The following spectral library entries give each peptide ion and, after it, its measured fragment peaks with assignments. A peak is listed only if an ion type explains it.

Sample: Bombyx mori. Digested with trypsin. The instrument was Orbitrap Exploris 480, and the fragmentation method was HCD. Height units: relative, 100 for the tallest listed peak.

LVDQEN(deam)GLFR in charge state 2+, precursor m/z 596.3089
175.120	28	y1
185.166	54	a2
213.161	12	b2
305.164	7	y2-NH3
322.190	100	y2
492.298	20	y4
607.326	11	y5
736.367	12	y6
847.402	8	y7-NH3
864.425	17	y7
979.455	49	y8
1078.526	7	y9
Assignment confidence: high, 99%

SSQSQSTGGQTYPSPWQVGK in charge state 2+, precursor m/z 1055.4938
157.062	5	b2-H2O
175.073	15	b2
186.125	5	y2-H2O
198.089	8	internal SQ-H2O
204.136	40	y2
216.099	18	internal SQ
237.125	13	internal TY-CO
265.121	13	internal TY
284.141	5	internal PW
285.121	13	b3-H2O
303.133	12	b3
303.205	24	y3
326.147	6	internal QSQ-H2O
344.160	8	internal QSQ
372.154	11	b4-H2O
390.165	13	b4
412.200	18	internal PWQ
414.239	9	y4-NH3
431.266	16	y4
500.211	9	b5-H2O
511.273	9	internal PWQV
518.225	8	b5
596.292	14	internal PSPWQ
695.359	14	internal PSPWQV
714.399	53	y6
801.432	8	y7
880.481	6	y8-H2O
898.485	100	y8
1061.550	25	y9
1162.598	17	y10
1347.674	9	y12
1404.702	22	y13
1505.745	13	y14
1592.783	18	y15
1807.881	5	y17
Assignment confidence: fairly high, 90%

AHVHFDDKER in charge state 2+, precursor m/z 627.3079
175.121	24	y1
181.110	14	a2
209.105	100	b2
209.141	14	internal HV-CO
237.136	23	internal HV
290.165	4	b3-H2O
308.174	42	b3
354.170	3	b6 2+
373.176	23	internal DKE
374.196	14	internal HVH
417.238	4	a4
432.258	23	y3
445.235	6	b4
473.727	12	y7 2+
523.259	7	y8 2+
547.286	14	y4
583.283	6	y9-NH3 2+
662.314	12	y5
809.387	35	y6
929.424	8	y7-NH3
946.444	70	y7
1045.513	34	y8
Assignment confidence: high, 99%

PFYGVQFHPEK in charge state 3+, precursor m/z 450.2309
147.114	100	y1
217.135	62	a2
245.131	19	b2
258.147	7	y2-H2O
276.161	7	y2
355.201	20	y3-H2O
373.212	51	y3
465.218	12	b4
492.259	11	y4-H2O
510.269	10	y4
657.340	9	y5
768.376	12	y6-NH3
785.400	13	y6
941.492	25	y8
Assignment confidence: high, 99%